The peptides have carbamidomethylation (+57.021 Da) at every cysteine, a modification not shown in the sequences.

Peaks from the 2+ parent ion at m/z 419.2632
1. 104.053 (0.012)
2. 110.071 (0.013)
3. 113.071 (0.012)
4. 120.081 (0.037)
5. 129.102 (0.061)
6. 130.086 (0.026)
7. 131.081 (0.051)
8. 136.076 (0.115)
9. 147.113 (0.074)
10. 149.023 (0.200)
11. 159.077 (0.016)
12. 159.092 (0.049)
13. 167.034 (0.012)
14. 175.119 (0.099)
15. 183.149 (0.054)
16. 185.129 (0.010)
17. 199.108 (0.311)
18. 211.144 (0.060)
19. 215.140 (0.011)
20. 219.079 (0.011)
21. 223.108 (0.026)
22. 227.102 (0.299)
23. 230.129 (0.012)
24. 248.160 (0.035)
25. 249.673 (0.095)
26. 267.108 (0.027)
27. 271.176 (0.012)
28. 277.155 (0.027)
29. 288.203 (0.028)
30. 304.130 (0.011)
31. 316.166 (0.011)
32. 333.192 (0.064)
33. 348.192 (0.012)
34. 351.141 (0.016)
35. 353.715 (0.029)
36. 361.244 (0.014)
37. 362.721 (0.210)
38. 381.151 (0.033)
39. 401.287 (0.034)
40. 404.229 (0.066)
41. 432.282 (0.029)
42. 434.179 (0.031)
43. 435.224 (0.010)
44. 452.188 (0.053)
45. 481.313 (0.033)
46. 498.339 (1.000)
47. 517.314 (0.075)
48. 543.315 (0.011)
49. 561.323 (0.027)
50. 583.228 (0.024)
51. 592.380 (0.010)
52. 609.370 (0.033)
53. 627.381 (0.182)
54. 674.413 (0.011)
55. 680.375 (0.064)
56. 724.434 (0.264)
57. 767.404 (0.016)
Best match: IPEPLIR
Assignment confidence: near certain, 99%
Mods: none
Calculated mass: 836.5120 Da
Precursor error: -0.2 ppm
Share of listed intensity explained: 66%
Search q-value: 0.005
Observed mass: 836.512 Da
Identified fragments: {"175.119": "y1", "288.203": "y2", "401.287": "y3", "498.339": "y4", "249.673": "y4^2", "627.381": "y5", "724.434": "y6", "362.721": "y6^2", "211.144": "b2", "271.176": "y2-NH3", "481.313": "y4-NH3", "609.370": "y5-H2O", "353.715": "y6-H2O^2", "183.149": "a2", "199.108": "internal-PE-CO", "227.102": "internal-PE"}

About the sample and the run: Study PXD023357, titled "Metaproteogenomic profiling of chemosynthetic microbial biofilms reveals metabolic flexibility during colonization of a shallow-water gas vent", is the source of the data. Experimental condition: organism: microbial mat metagenome (Epsilon- and Gammaproteobacteria); material: filamentous microbial biofilm; setting: shallow-water marine gas vent, about 3 m depth; extract: total protein, Laemmli buffer and urea, in-gel trypsin digest; method: label-free nanoLC-MS/MS, C18, Q Exactive HF, data-dependent acquisition. The protein sample was treated with trypsin for digestion.